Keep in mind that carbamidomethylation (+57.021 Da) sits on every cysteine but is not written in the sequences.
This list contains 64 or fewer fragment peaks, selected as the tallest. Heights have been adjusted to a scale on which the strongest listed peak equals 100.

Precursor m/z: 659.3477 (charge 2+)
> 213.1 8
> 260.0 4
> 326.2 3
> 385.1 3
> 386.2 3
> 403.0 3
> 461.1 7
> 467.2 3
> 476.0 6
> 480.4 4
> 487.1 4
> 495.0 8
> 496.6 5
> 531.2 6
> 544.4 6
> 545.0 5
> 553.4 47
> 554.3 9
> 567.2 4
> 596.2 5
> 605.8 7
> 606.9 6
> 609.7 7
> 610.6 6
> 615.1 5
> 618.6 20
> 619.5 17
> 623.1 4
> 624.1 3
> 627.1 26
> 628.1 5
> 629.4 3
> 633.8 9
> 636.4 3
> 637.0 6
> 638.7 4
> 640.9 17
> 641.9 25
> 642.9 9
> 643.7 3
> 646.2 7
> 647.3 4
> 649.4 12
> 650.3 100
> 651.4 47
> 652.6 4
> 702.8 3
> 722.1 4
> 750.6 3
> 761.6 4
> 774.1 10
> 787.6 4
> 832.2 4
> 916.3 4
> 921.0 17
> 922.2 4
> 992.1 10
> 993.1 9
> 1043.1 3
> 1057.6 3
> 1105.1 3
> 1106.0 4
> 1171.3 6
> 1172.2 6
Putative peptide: VLLAM[Oxidation]QDQQQK (prob. 0.99)
Theoretical neutral mass: 1316.6758 Da
Matched intensity: 37%
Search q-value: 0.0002
Precursor neutral mass: 1316.681 Da
Stretches of unproven order: V1-L2
Peak labels: precursor-H2O^2 = 650.3, y9^2 = 553.4, y7 = 921.0, y8 = 992.1, y6 = 774.1, b2 = 213.1, y5 = 646.2, y4 = 531.2, b10 = 1171.3, y8^2 = 496.6, y3 = 403.0, b3 = 326.2, y3-H2O = 385.1

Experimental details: The digesting enzyme was trypsin. Fragmented using CID. MS2 resolution: low (0.5 m/z tolerance).